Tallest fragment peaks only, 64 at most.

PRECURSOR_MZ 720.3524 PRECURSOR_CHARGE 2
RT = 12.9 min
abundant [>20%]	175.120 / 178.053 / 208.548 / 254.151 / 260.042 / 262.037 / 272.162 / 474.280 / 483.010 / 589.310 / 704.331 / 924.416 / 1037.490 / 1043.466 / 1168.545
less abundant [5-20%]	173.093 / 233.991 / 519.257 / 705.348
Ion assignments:
173.093 b2
175.120 y1
254.151 b3-H2O
272.162 b3
474.280 y4
519.257 y8²⁺
589.310 y5
924.416 y7
1168.545 y9
Candidate peptides:
1. ATVMLYD[+57.0215]DGNKR (prob. 0.50)
Precursor neutral mass: 1438.690 Da

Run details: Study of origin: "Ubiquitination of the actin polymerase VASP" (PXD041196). Material from Homo sapiens was analysed. Recorded for this sample: strain: HEK293; material: immunoprecipitated Myc-VASP gel band; genotype: overexpression of Myc-tagged human VASP; treatment: MG-132; dose: 10 µM; time: 1 h; extract: Myc immunoprecipitation. The digestion used trypsin. MS instrument: Q Exactive HF | fragmentation: HCD.